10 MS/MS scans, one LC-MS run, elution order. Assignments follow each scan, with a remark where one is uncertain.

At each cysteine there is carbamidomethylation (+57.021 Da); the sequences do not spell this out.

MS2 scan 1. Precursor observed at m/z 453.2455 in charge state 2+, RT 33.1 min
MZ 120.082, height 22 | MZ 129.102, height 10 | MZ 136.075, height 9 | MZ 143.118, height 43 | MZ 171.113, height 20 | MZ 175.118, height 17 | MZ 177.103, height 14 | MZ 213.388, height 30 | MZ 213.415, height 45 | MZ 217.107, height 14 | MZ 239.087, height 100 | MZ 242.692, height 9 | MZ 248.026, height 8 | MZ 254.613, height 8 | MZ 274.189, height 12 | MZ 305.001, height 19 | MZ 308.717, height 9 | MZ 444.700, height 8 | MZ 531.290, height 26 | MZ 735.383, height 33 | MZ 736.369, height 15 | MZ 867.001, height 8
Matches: {"GLGFGAEVR": "99%"}
Error: -0.2 ppm; Bond coverage: 4 of 8
Assigned peaks:
MZ 120.082, height 22, ion immonium F | MZ 129.102, height 10, ion ? | MZ 136.075, height 9, ion ? | MZ 143.118, height 43, ion a(2) | MZ 171.113, height 20, ion b(2) | MZ 175.118, height 17, ion y(1) | MZ 177.103, height 14, ion ? | MZ 213.388, height 30, ion ? | MZ 213.415, height 45, ion ? | MZ 217.107, height 14, ion ? | MZ 239.087, height 100, ion ? | MZ 242.692, height 9, ion ? | MZ 248.026, height 8, ion ? | MZ 254.613, height 8, ion ? | MZ 274.189, height 12, ion y(2) | MZ 305.001, height 19, ion ? | MZ 308.717, height 9, ion ? | MZ 444.700, height 8, ion ? | MZ 531.290, height 26, ion y(5) | MZ 735.383, height 33, ion y(7) | MZ 736.369, height 15, ion ? | MZ 867.001, height 8, ion ?

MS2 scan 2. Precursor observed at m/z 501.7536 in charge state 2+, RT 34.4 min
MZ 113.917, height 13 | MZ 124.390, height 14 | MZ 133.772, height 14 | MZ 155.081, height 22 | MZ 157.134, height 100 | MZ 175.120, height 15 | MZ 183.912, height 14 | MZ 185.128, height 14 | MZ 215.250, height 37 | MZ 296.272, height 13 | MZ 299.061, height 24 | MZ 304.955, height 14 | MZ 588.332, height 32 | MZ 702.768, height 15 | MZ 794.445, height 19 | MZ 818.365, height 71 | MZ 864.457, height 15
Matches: {"AIDDGWVAR": "90%"}
Error: -0.4 ppm; Bond coverage: 3 of 8
Assigned peaks:
MZ 113.917, height 13, ion ? | MZ 124.390, height 14, ion ? | MZ 133.772, height 14, ion ? | MZ 155.081, height 22, ion ? | MZ 157.134, height 100, ion a(2) | MZ 175.120, height 15, ion y(1) | MZ 183.912, height 14, ion ? | MZ 185.128, height 14, ion b(2) | MZ 215.250, height 37, ion ? | MZ 296.272, height 13, ion ? | MZ 299.061, height 24, ion ? | MZ 304.955, height 14, ion ? | MZ 588.332, height 32, ion y(5) | MZ 702.768, height 15, ion ? | MZ 794.445, height 19, ion ? | MZ 818.365, height 71, ion y(7) | MZ 864.457, height 15, ion ?

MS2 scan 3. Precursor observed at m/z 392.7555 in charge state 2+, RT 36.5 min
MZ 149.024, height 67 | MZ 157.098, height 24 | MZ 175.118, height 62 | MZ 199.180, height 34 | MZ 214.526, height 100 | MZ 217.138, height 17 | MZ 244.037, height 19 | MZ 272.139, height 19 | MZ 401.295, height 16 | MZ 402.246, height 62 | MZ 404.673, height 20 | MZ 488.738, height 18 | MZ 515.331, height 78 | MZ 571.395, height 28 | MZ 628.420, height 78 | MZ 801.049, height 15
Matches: {"GVLLLNR": "98%"}
Error: -0.3 ppm; Bond coverage: 4 of 6
Assigned peaks:
MZ 149.024, height 67, ion ? | MZ 157.098, height 24, ion b(2) | MZ 175.118, height 62, ion y(1) | MZ 199.180, height 34, ion ? | MZ 214.526, height 100, ion ? | MZ 217.138, height 17, ion ? | MZ 244.037, height 19, ion ? | MZ 272.139, height 19, ion y(2)-17 | MZ 401.295, height 16, ion ? | MZ 402.246, height 62, ion y(3) | MZ 404.673, height 20, ion ? | MZ 488.738, height 18, ion ? | MZ 515.331, height 78, ion y(4) | MZ 571.395, height 28, ion ? | MZ 628.420, height 78, ion y(5) | MZ 801.049, height 15, ion ?

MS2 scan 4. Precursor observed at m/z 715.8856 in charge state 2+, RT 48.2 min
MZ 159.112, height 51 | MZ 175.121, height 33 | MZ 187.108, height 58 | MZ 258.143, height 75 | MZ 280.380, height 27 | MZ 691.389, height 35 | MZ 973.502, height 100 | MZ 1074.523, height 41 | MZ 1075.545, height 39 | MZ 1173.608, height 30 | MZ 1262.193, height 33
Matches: {"SVAVTPEQAPLYR": "90%"}
Error: +0.1 ppm; Bond coverage: 4 of 12
Assigned peaks:
MZ 159.112, height 51, ion a(2) | MZ 175.121, height 33, ion y(1) | MZ 187.108, height 58, ion b(2) | MZ 258.143, height 75, ion b(3) | MZ 280.380, height 27, ion ? | MZ 691.389, height 35, ion ? | MZ 973.502, height 100, ion y(8) | MZ 1074.523, height 41, ion ? | MZ 1075.545, height 39, ion ? | MZ 1173.608, height 30, ion y(10) | MZ 1262.193, height 33, ion ?

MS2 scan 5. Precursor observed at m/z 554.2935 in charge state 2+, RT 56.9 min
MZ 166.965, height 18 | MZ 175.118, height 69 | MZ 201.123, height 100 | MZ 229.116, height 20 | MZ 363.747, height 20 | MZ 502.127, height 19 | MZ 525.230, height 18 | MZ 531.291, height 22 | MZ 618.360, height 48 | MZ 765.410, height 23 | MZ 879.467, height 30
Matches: {"DINFGSVSLR": "90%"}
Error: +0.4 ppm; Bond coverage: 4 of 9
Assigned peaks:
MZ 166.965, height 18, ion ? | MZ 175.118, height 69, ion y(1) | MZ 201.123, height 100, ion a(2) | MZ 229.116, height 20, ion b(2) | MZ 363.747, height 20, ion ? | MZ 502.127, height 19, ion ? | MZ 525.230, height 18, ion ? | MZ 531.291, height 22, ion ? | MZ 618.360, height 48, ion y(6) | MZ 765.410, height 23, ion y(7) | MZ 879.467, height 30, ion y(8)

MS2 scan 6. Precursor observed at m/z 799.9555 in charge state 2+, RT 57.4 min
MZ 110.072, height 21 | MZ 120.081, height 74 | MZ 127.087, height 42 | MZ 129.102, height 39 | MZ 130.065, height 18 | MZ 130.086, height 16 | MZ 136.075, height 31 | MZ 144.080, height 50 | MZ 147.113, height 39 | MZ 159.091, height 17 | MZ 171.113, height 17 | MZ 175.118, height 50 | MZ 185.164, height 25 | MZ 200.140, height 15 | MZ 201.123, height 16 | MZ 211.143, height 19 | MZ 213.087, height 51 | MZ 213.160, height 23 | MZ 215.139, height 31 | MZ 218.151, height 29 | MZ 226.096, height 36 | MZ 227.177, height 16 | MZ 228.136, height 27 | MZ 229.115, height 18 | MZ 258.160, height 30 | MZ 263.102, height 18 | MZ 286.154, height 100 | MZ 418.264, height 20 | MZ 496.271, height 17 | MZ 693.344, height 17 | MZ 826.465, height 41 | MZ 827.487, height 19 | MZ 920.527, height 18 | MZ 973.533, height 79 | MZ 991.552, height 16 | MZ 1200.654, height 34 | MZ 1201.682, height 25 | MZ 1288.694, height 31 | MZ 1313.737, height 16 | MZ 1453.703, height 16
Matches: {"VWINIFPDRPLTK": "90%"}
Error: -1.0 ppm; Bond coverage: 5 of 12
Assigned peaks:
MZ 110.072, height 21, ion ? | MZ 120.081, height 74, ion immonium F | MZ 127.087, height 42, ion ? | MZ 129.102, height 39, ion ? | MZ 130.065, height 18, ion ? | MZ 130.086, height 16, ion y(1)-17 | MZ 136.075, height 31, ion ? | MZ 144.080, height 50, ion ? | MZ 147.113, height 39, ion y(1) | MZ 159.091, height 17, ion immonium W | MZ 171.113, height 17, ion ? | MZ 175.118, height 50, ion ? | MZ 185.164, height 25, ion ? | MZ 200.140, height 15, ion ? | MZ 201.123, height 16, ion ? | MZ 211.143, height 19, ion ? | MZ 213.087, height 51, ion ? | MZ 213.160, height 23, ion ? | MZ 215.139, height 31, ion ? | MZ 218.151, height 29, ion ? | MZ 226.096, height 36, ion ? | MZ 227.177, height 16, ion ? | MZ 228.136, height 27, ion ? | MZ 229.115, height 18, ion ? | MZ 258.160, height 30, ion ? | MZ 263.102, height 18, ion ? | MZ 286.154, height 100, ion b(2) | MZ 418.264, height 20, ion ? | MZ 496.271, height 17, ion ? | MZ 693.344, height 17, ion ? | MZ 826.465, height 41, ion y(7) | MZ 827.487, height 19, ion ? | MZ 920.527, height 18, ion ? | MZ 973.533, height 79, ion y(8) | MZ 991.552, height 16, ion ? | MZ 1200.654, height 34, ion y(10) | MZ 1201.682, height 25, ion ? | MZ 1288.694, height 31, ion ? | MZ 1313.737, height 16, ion y(11) | MZ 1453.703, height 16, ion ?

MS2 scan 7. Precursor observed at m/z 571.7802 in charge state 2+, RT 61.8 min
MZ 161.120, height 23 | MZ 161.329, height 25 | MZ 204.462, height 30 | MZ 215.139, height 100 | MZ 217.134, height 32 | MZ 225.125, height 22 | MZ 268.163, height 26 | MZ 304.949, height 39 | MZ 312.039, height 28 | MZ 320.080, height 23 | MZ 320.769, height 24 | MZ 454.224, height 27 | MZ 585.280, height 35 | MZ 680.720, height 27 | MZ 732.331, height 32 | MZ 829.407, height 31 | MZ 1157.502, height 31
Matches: {"EIAPFMSYGK": "90%"}
Error: -1.7 ppm; Bond coverage: 4 of 9
Assigned peaks:
MZ 161.120, height 23, ion ? | MZ 161.329, height 25, ion ? | MZ 204.462, height 30, ion ? | MZ 215.139, height 100, ion a(2) | MZ 217.134, height 32, ion ? | MZ 225.125, height 22, ion b(2)-18 | MZ 268.163, height 26, ion ? | MZ 304.949, height 39, ion ? | MZ 312.039, height 28, ion ? | MZ 320.080, height 23, ion ? | MZ 320.769, height 24, ion ? | MZ 454.224, height 27, ion y(4) | MZ 585.280, height 35, ion y(5) | MZ 680.720, height 27, ion ? | MZ 732.331, height 32, ion y(6) | MZ 829.407, height 31, ion y(7) | MZ 1157.502, height 31, ion ?

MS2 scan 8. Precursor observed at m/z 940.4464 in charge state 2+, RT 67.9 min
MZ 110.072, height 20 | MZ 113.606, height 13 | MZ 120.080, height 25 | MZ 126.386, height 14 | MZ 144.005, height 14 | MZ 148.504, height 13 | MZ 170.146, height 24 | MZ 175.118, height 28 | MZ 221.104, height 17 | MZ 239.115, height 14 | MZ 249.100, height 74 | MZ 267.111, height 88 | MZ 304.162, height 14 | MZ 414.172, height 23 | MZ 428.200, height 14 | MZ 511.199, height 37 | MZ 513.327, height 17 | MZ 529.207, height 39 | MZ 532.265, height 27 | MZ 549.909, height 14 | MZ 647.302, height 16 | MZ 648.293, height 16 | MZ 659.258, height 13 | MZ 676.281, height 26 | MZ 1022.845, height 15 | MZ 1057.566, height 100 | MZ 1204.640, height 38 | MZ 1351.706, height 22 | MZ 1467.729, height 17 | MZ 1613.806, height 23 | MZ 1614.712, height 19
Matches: {"EHFDFFPLTVDVEER": "99%"}
Error: -0.3 ppm; Bond coverage: 9 of 14
Assigned peaks:
MZ 110.072, height 20, ion immonium H | MZ 113.606, height 13, ion ? | MZ 120.080, height 25, ion immonium F | MZ 126.386, height 14, ion ? | MZ 144.005, height 14, ion ? | MZ 148.504, height 13, ion ? | MZ 170.146, height 24, ion ? | MZ 175.118, height 28, ion y(1) | MZ 221.104, height 17, ion ? | MZ 239.115, height 14, ion a(2) | MZ 249.100, height 74, ion b(2)-18 | MZ 267.111, height 88, ion b(2) | MZ 304.162, height 14, ion y(2) | MZ 414.172, height 23, ion b(3) | MZ 428.200, height 14, ion ? | MZ 511.199, height 37, ion b(4)-18 | MZ 513.327, height 17, ion ? | MZ 529.207, height 39, ion b(4) | MZ 532.265, height 27, ion y(4) | MZ 549.909, height 14, ion ? | MZ 647.302, height 16, ion y(5) | MZ 648.293, height 16, ion ? | MZ 659.258, height 13, ion ? | MZ 676.281, height 26, ion b(5) | MZ 1022.845, height 15, ion ? | MZ 1057.566, height 100, ion y(9) | MZ 1204.640, height 38, ion y(10) | MZ 1351.706, height 22, ion y(11) | MZ 1467.729, height 17, ion ? | MZ 1613.806, height 23, ion y(13) | MZ 1614.712, height 19, ion ?

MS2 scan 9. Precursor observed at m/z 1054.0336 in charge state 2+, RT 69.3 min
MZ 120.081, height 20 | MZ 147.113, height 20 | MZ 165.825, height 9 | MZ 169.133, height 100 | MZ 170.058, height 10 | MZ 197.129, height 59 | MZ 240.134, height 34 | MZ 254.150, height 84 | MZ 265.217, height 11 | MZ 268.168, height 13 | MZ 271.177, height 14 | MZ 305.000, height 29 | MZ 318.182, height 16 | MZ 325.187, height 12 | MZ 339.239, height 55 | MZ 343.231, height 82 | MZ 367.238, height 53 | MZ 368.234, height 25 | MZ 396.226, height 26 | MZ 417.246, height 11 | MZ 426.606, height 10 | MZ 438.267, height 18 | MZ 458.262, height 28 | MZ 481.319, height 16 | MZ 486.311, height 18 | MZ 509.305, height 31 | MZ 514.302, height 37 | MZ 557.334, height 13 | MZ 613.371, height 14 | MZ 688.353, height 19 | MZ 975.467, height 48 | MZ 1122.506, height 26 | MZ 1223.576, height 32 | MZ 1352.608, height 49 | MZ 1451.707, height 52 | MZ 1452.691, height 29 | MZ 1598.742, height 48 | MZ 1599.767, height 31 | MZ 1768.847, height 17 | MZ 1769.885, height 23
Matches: {"AAPVGLFVETFGTETEDPVK": "99%"}
Error: +0.3 ppm; Bond coverage: 12 of 19
Assigned peaks:
MZ 120.081, height 20, ion immonium F | MZ 147.113, height 20, ion y(1) | MZ 165.825, height 9, ion ? | MZ 169.133, height 100, ion internal-PV-28 | MZ 170.058, height 10, ion ? | MZ 197.129, height 59, ion internal-PV | MZ 240.134, height 34, ion b(3) | MZ 254.150, height 84, ion internal-PVG | MZ 265.217, height 11, ion ? | MZ 268.168, height 13, ion internal-APV | MZ 271.177, height 14, ion ? | MZ 305.000, height 29, ion ? | MZ 318.182, height 16, ion internal-GLF | MZ 325.187, height 12, ion internal-APVG | MZ 339.239, height 55, ion ? | MZ 343.231, height 82, ion y(3) | MZ 367.238, height 53, ion ? | MZ 368.234, height 25, ion ? | MZ 396.226, height 26, ion b(5) | MZ 417.246, height 11, ion ? | MZ 426.606, height 10, ion ? | MZ 438.267, height 18, ion ? | MZ 458.262, height 28, ion y(4) | MZ 481.319, height 16, ion ? | MZ 486.311, height 18, ion ? | MZ 509.305, height 31, ion b(6) | MZ 514.302, height 37, ion internal-PVGLF | MZ 557.334, height 13, ion ? | MZ 613.371, height 14, ion internal-PVGLFV | MZ 688.353, height 19, ion y(6) | MZ 975.467, height 48, ion y(9) | MZ 1122.506, height 26, ion ? | MZ 1223.576, height 32, ion y(11) | MZ 1352.608, height 49, ion y(12) | MZ 1451.707, height 52, ion y(13) | MZ 1452.691, height 29, ion ? | MZ 1598.742, height 48, ion y(14) | MZ 1599.767, height 31, ion ? | MZ 1768.847, height 17, ion y(16) | MZ 1769.885, height 23, ion ?

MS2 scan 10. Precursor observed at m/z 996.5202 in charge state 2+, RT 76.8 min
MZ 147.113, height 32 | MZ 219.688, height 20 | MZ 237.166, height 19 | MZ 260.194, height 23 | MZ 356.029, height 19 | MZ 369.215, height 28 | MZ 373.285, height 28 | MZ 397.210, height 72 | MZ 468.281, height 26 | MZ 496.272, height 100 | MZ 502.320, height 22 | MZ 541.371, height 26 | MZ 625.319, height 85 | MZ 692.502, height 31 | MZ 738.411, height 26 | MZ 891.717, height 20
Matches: {"GADEVVAFAEEYGLPIAIK": "60%"}
Assigned peaks:
MZ 147.113, height 32, ion y(1) | MZ 219.688, height 20, ion ? | MZ 237.166, height 19, ion ? | MZ 260.194, height 23, ion y(2) | MZ 356.029, height 19, ion ? | MZ 369.215, height 28, ion ? | MZ 373.285, height 28, ion ? | MZ 397.210, height 72, ion ? | MZ 468.281, height 26, ion ? | MZ 496.272, height 100, ion ? | MZ 502.320, height 22, ion ? | MZ 541.371, height 26, ion y(5) | MZ 625.319, height 85, ion ? | MZ 692.502, height 31, ion ? | MZ 738.411, height 26, ion ? | MZ 891.717, height 20, ion ?

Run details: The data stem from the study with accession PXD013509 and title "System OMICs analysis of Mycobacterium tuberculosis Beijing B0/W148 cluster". The sample was prepared from Mycobacterium tuberculosis. Cells grown statically in Middlebrook 7H9 with OADC, bead-beating lysis, SDS/DTT, 1D SDS-PAGE, in-gel trypsin digestion (fractionated or total load), C18 cleanup; nano-LC C18 with Q Exactive HF, data-dependent top-25 HCD. The sample: material: cells; medium: Middlebrook 7H9 with OADC; extract: whole-cell lysate, in-gel trypsin digest. The proteins had been digested by trypsin.